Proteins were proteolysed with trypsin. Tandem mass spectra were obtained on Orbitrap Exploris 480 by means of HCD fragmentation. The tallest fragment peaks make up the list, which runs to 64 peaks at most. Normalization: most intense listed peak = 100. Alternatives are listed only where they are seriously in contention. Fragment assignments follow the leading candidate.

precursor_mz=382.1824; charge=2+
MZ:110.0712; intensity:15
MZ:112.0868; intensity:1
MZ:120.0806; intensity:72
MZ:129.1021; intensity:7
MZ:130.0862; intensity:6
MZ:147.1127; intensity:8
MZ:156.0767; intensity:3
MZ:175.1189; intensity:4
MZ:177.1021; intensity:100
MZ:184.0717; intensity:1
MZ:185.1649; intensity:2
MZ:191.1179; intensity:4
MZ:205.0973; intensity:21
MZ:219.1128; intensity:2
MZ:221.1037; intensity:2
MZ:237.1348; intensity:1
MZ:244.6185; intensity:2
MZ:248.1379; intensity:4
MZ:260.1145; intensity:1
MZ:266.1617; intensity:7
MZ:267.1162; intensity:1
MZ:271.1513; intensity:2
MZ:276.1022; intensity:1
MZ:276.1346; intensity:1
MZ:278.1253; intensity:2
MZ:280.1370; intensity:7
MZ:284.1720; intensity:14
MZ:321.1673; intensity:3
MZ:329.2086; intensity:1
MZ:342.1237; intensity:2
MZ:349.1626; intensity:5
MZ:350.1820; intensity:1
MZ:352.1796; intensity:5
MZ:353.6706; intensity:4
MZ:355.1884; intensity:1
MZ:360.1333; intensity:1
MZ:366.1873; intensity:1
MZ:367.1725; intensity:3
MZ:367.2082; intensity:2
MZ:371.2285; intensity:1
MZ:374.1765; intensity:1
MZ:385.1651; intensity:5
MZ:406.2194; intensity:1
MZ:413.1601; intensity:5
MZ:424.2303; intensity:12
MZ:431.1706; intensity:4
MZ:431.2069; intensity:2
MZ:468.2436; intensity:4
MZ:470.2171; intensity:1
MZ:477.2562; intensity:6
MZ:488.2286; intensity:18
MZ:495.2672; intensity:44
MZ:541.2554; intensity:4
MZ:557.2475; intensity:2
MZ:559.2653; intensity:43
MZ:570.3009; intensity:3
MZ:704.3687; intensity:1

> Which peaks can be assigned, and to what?
147.1127 -> y1+, 284.1720 -> y2+, 431.2069 -> y3+, 488.2286 -> y4+, 244.6185 -> y4++, 559.2653 -> y5+, 280.1370 -> y5++, 353.6706 -> y6++, 205.0973 -> b2+, 276.1346 -> b3+, 129.1021 -> y1-H2O+, 130.0862 -> y1-NH3+, 266.1617 -> y2-H2O+, 367.2082 -> y3-CH4SO+, 424.2303 -> y4-CH4SO+, 470.2171 -> y4-H2O+, 495.2672 -> y5-CH4SO+, 177.1021 -> a2+, 248.1379 -> a3+, 350.1820 -> precursor-CH4SO++, 191.1179 -> internal-FA-CO, 219.1128 -> internal-FA, 276.1022 -> internal-AGM[Oxidation], 342.1237 -> internal-GM[Oxidation]H, 413.1601 -> internal-AGM[Oxidation]H, 110.0712 -> Imm-H, 120.0806 -> Imm-F

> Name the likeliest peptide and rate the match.
GFAGM[Oxidation]HK - 99%

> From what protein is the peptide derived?
Large ribosomal subunit protein uL3 (rplC, A0A857DEF5), residues 118 to 124.

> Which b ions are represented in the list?
b2 and b3.